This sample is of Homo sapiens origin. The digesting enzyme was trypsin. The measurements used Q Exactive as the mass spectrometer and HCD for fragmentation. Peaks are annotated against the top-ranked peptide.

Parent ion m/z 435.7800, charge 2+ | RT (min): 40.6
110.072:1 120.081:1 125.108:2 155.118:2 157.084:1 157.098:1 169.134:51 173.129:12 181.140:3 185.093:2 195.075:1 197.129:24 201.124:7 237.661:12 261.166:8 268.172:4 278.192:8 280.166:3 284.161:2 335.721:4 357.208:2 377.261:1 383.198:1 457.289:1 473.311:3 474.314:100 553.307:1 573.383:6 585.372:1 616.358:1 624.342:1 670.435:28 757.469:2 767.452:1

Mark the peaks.
181.140: y_1 +R[Label:13C(6)], 278.192: y_2 +P, 377.261: y_3 +V, 474.314: y_4 +P, 237.661: y_4^2, 573.383: y_5 +V, 670.435: y_6 +P, 335.721: y_6^2, 757.469: y_7 +S, 201.124: b_2 +LS, 261.166: y_2-NH3, 457.289: y_4-NH3, 280.166: b_3-H2O, 173.129: a_2, 157.098: internal SP-CO, 169.134: internal PV-CO, 185.093: internal SP, 197.129: internal PV, 284.161: internal SPV

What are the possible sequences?
LSPVPVPR[Label:13C(6)]
Confidence in the match: secure

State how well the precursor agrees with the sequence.
Error in ppm: +2.8 (calculated m/z 435.7788).

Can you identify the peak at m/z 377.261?
The annotation at m/z 377.261 is y_3, which stands for the last 3 residues (VPR), charge 1+.